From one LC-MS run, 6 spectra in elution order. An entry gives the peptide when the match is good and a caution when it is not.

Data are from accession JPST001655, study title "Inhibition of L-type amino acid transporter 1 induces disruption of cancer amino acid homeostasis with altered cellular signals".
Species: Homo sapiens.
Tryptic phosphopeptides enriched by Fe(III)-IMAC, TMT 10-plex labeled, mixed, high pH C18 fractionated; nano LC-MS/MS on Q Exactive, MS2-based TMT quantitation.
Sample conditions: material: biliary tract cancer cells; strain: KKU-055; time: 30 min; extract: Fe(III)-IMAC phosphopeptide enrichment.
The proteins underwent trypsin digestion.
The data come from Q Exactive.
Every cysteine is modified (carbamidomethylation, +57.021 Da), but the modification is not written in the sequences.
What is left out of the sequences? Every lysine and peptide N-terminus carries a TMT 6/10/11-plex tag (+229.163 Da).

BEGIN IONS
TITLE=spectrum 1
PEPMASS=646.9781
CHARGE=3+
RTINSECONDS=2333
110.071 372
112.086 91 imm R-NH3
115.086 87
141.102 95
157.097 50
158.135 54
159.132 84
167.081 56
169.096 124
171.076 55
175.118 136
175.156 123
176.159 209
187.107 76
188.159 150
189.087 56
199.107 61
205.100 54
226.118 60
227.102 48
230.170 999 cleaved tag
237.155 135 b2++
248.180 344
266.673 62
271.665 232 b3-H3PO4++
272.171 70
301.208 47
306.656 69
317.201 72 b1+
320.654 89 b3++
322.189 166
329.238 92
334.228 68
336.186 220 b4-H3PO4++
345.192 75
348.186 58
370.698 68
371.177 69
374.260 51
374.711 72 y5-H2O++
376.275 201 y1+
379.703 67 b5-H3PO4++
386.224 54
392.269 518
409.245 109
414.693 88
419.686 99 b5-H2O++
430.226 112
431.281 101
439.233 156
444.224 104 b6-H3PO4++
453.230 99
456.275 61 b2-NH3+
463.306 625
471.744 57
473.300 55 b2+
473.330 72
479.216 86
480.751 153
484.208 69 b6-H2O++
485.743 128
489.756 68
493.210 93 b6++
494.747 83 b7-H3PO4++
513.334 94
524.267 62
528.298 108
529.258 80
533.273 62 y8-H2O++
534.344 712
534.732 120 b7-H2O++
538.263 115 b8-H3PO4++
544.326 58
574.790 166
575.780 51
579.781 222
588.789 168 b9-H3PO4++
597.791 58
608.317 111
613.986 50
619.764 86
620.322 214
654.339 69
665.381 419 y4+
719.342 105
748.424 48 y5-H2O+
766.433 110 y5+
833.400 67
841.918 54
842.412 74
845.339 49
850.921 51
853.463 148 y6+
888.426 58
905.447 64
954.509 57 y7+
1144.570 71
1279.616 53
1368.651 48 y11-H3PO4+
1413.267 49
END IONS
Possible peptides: {"SRS(+79.97)ESETSTM(+15.99)AAK": "secure, 98%"}
Monoisotopic mass: 1937.9171 Da | Protein's organism: Homo sapiens

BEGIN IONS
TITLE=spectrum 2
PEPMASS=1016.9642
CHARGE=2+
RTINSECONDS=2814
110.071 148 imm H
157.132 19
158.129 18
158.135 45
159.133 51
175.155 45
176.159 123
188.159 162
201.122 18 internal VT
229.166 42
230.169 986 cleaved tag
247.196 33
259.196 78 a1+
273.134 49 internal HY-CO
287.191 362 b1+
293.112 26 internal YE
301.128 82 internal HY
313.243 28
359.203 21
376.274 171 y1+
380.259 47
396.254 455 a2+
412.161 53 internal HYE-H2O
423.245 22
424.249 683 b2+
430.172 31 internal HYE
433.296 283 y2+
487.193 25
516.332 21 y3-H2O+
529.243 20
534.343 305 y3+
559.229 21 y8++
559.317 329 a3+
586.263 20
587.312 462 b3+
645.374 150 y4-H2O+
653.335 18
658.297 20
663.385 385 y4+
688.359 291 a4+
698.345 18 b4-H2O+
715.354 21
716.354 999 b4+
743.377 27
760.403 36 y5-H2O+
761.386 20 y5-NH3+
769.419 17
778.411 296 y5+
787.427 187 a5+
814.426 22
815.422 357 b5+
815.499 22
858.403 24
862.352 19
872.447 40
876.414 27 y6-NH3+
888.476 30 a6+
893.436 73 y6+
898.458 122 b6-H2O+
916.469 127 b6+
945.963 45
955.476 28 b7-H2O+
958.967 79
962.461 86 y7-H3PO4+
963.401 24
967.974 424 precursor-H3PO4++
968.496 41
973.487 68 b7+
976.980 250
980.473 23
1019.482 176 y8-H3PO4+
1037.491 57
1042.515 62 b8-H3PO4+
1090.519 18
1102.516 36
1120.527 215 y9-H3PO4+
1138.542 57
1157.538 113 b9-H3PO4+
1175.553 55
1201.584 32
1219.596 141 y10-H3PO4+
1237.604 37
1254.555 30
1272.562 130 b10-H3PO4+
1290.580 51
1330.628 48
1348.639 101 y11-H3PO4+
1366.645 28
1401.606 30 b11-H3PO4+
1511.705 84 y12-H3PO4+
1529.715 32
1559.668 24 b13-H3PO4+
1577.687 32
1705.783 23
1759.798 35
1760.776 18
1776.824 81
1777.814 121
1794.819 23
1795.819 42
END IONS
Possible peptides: {"GHYEVTGS(+79.97)DDETGK": "secure, 98%"}
Monoisotopic mass: 2031.9192 Da | Protein's organism: Homo sapiens

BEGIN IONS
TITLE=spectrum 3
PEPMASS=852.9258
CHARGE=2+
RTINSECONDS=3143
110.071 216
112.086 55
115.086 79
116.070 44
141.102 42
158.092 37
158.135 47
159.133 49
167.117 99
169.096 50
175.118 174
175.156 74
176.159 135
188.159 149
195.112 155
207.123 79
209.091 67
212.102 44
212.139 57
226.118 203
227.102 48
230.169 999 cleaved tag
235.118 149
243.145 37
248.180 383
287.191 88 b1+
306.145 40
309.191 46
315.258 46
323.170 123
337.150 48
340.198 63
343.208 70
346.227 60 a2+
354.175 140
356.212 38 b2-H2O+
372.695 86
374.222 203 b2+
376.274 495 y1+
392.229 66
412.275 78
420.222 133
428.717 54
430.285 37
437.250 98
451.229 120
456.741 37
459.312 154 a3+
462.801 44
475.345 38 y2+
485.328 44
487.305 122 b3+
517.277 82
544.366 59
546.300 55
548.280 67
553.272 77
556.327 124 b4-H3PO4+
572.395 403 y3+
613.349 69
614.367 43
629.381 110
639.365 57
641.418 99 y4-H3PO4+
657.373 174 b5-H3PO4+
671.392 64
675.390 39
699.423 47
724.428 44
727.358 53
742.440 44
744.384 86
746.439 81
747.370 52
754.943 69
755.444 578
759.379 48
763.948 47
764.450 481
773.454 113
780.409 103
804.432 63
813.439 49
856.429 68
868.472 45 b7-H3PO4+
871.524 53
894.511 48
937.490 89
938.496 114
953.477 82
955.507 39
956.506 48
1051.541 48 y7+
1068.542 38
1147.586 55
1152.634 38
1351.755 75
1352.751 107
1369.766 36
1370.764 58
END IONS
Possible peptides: {"GSIS(+79.97)TPNS(+79.97)PVK": "favoured, 75%", "GSIST(+79.97)PNS(+79.97)PVK": "outside chance, 20%"}
The doubt is over which residue is modified.
Protein's organism: Homo sapiens

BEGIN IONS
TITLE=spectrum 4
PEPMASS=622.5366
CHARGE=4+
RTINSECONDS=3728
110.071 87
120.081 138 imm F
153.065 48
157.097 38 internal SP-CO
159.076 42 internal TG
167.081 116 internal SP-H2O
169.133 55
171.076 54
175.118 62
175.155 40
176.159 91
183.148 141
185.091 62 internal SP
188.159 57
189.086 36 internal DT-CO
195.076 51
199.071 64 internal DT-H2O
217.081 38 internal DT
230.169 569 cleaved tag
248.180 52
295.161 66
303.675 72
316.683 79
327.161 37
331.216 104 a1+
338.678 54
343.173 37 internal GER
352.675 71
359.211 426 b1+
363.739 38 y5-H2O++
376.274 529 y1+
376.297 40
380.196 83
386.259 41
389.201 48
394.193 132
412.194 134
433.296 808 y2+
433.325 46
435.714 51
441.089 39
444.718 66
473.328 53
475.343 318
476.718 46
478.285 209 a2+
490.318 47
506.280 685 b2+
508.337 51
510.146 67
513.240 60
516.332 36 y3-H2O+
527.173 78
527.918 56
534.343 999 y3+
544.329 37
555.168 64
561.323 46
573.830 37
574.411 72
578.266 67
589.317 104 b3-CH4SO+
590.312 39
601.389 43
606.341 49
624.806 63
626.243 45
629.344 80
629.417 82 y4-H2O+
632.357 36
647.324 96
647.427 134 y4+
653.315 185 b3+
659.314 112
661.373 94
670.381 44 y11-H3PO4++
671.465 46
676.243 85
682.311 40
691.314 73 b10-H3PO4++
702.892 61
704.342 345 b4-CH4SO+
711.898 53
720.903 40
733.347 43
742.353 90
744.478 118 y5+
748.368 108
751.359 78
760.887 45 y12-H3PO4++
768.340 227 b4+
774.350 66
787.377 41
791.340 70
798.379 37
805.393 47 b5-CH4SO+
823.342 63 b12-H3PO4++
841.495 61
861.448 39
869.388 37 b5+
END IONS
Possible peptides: {"EFM(+15.99)DTT(+79.97)GERSPS(+79.97)PLTGK": "uncertain, 55%", "EFM(+15.99)DTT(+79.97)GERS(+79.97)PSPLTGK": "outside chance, 20%", "EFM(+15.99)DTTGERS(+79.97)PS(+79.97)PLTGK": "outside chance, 10%", "EFM(+15.99)DT(+79.97)TGERSPS(+79.97)PLTGK": "outside chance, 5%"}
The doubt is over which residue is modified.
Protein's organism: Homo sapiens

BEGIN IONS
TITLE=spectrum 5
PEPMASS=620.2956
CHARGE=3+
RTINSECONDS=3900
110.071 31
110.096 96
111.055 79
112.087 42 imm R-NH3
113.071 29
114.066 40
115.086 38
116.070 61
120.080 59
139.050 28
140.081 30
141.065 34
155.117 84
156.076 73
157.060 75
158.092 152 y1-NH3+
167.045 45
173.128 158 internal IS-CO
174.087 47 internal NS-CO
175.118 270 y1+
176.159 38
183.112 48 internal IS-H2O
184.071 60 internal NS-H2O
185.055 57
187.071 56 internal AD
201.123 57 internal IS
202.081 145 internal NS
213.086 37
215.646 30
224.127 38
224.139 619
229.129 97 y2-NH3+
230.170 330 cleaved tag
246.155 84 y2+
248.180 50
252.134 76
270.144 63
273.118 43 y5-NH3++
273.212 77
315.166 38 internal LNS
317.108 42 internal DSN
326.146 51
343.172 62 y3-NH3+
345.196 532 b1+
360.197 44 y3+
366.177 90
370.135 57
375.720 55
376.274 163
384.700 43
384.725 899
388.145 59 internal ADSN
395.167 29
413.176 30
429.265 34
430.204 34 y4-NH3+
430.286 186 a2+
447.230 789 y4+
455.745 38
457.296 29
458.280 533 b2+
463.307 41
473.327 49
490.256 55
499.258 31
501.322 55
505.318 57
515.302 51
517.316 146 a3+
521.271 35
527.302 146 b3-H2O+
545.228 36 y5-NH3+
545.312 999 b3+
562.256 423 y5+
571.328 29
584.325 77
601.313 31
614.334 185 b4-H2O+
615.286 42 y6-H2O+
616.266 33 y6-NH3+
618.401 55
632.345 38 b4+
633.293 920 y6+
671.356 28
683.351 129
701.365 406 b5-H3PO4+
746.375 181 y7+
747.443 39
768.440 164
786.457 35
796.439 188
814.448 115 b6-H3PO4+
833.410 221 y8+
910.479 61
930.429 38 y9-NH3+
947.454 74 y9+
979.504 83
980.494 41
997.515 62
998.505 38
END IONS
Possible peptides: {"DISSS(+79.97)LNSLADSNAR": "probable, 90%", "DISS(+79.97)SLNSLADSNAR": "outside chance, 5%"}
The doubt is over which residue is modified.
Monoisotopic mass: 1857.8672 Da | Protein's organism: Homo sapiens

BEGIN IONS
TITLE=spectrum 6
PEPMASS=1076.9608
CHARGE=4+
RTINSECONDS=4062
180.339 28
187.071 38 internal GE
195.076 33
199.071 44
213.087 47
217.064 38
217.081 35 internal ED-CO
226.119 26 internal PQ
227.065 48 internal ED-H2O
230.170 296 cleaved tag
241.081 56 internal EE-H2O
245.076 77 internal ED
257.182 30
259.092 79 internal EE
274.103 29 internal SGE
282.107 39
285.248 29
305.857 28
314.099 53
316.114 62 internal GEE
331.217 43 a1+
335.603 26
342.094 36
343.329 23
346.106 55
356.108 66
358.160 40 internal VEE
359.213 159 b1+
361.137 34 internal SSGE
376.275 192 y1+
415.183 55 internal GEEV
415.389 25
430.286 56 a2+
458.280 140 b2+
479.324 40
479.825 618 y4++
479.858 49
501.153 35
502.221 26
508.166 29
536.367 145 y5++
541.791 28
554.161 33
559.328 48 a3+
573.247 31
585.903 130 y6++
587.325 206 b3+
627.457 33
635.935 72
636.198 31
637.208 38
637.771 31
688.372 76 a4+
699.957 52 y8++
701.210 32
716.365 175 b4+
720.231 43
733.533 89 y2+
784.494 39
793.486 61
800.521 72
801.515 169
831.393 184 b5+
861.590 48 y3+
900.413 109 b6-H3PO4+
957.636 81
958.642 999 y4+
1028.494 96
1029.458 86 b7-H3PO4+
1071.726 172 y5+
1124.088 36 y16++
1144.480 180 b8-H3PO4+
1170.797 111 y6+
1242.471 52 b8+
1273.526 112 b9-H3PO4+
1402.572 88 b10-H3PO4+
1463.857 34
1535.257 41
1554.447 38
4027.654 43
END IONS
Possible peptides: {"EVEEDS(+79.97)EDEEM(+15.99)S(+79.97)EDEEDDSSGEEVVIPQKK": "probable, 85%", "EVEEDS(+79.97)EDEEM(+15.99)SEDEEDDS(+79.97)SGEEVVIPQKK": "outside chance, 5%", "EVEEDS(+79.97)EDEEM(+15.99)SEDEEDDSS(+79.97)GEEVVIPQKK": "outside chance, 5%"}
The doubt is over which residue is modified.
Monoisotopic mass: 4303.8108 Da | Protein's organism: Homo sapiens